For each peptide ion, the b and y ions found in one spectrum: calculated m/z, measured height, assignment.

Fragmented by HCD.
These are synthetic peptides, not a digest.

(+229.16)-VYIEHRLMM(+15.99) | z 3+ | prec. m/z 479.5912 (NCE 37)
166.053(16) y1;
297.094(3) y2;
329.239(50) b1;
352.173(4) y5(2+);
436.247(5) b5(2+);
492.302(100) b2;
514.298(35) b6(2+);
566.279(6) y4;
570.840(8) b7(2+);
605.386(31) b3;
636.360(3) b8(2+);
703.338(12) y5;
734.429(23) b4;
832.380(7) y6;
871.488(4) b5;
945.464(1) y7

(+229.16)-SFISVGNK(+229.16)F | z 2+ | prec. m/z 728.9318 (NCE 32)
317.202(46) b1;
464.271(71) b2;
523.344(19) y2;
577.355(75) b3;
637.387(19) y3;
646.392(70) b8(2+);
664.387(55) b4;
694.409(91) y4;
763.455(37) b5;
793.477(34) y5;
820.477(15) b6;
880.509(100) y6;
934.520(13) b7;
993.593(35) y7;
1140.661(29) y8

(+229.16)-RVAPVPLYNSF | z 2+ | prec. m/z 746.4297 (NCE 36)
166.086(13) y1;
253.118(18) y2;
367.161(3) y3;
376.753(31) b5(2+);
386.271(12) b1;
425.279(100) b6(2+);
481.821(87) b7(2+);
485.340(6) b2;
530.225(2) y4;
556.377(15) b3;
563.353(36) b8(2+);
620.374(42) b9(2+);
653.430(8) b4;
663.890(7) b10(2+);
740.361(9) y6;
752.498(71) b5;
849.551(4) b6;
962.635(39) b7;
1125.698(11) b8;
1239.741(8) b9

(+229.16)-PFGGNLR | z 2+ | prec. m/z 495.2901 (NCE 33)
175.119(100) y1;
288.203(12) y2;
474.291(34) b2;
516.289(13) y5;
531.313(13) b3;
588.334(27) b4;
663.357(22) y6;
702.377(77) b5;
815.461(45) b6

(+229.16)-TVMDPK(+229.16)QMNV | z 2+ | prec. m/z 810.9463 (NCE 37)
331.218(28) b1;
430.286(20) b2;
561.327(12) b3;
565.836(7) b6(2+);
629.865(15) b7(2+);
676.354(100) b4;
695.385(10) b8(2+);
752.407(14) b9(2+);
848.486(4) y5;
945.539(79) y6;
1060.566(4) y7;
1191.606(5) y8;
1290.675(4) y9

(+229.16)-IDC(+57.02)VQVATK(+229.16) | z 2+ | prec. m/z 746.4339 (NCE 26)
343.254(48) b1;
376.276(42) y1;
458.281(100) b2;
477.323(36) y2;
548.361(65) y3;
618.312(25) b3;
647.429(31) y4;
717.380(36) b4;
775.488(52) y5;
845.439(42) b5;
874.556(18) y6;
944.507(51) b6;
1015.544(36) b7;
1034.587(81) y7;
1116.592(22) b8;
1149.614(57) y8

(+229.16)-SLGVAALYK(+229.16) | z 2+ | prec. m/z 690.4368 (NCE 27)
317.202(46) b1;
376.276(67) y1;
430.286(89) b2;
487.308(42) b3;
539.339(87) y2;
586.376(98) b4;
652.423(61) y3;
657.413(64) b5;
723.460(66) y4;
728.450(71) b6;
794.497(100) y5;
841.534(62) b7;
893.566(17) y6;
950.587(58) y7;
1004.598(27) b8;
1063.671(37) y8

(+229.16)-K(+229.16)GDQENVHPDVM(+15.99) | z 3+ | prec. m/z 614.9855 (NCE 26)
166.053(5) y1;
265.122(8) y2;
380.149(1) y3;
380.242(24) b3(2+);
477.201(58) y4;
508.792(2) b5(2+);
565.814(7) b6(2+);
683.878(100) b8(2+);
789.917(6) b10(2+);
839.452(3) b11(2+);
1084.473(2) y9;
1229.689(1) b7

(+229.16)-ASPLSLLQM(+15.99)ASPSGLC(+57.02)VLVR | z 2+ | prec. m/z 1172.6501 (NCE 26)
175.119(67) y1;
274.187(12) y2;
301.207(56) b1;
387.271(12) y3;
388.239(100) b2;
486.340(9) y4;
598.376(47) b4;
646.370(19) y5;
685.408(38) b5;
798.492(64) b6;
816.476(9) y7;
911.576(69) b7;
979.034(28) y18(2+);
1000.561(93) y9;
1022.550(9) y19(2+);
1039.635(39) b8;
1087.593(47) y10;
1158.630(40) y11;
1186.670(18) b9;
1257.707(25) b10;
1305.665(15) y12;
1433.724(19) y13;
1546.808(12) y14